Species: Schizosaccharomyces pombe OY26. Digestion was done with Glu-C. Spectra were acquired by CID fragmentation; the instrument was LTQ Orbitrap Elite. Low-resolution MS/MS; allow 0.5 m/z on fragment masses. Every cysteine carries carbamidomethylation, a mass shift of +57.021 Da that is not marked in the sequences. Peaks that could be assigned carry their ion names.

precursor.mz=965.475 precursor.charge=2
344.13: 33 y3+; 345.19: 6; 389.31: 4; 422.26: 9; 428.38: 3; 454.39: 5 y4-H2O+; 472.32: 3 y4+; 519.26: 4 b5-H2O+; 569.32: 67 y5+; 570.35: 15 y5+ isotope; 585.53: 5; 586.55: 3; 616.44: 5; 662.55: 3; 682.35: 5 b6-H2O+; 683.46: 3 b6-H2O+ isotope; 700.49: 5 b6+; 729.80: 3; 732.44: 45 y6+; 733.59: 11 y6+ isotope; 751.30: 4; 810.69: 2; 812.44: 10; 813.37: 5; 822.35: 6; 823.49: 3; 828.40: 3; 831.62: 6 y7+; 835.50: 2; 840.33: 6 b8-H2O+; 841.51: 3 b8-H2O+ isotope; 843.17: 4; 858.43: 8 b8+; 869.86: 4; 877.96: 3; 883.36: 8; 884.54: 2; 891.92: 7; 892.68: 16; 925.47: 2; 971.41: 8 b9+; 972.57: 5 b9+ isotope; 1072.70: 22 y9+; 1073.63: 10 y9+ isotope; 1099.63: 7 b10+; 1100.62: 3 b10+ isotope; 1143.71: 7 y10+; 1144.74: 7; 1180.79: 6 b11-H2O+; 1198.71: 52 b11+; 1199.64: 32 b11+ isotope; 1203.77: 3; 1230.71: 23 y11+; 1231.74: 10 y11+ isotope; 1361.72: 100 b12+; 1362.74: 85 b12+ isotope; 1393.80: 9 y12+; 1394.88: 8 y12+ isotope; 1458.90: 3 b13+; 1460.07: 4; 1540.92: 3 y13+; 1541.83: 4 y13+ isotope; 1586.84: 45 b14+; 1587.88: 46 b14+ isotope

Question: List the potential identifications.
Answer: SAACFYSALKVYPQPVE
Estimated probability: 0.99

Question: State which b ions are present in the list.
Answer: b6, b8, b9, b10, b11, b12, b13 and b14.

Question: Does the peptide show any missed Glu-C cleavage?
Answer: No missed sites.

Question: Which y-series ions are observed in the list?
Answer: y3, y4, y5, y6, y7, y9, y10, y11, y12 and y13.

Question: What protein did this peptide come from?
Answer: Mitochondrial import receptor subunit tom20 (tom20, O14225), residues 106 to 122.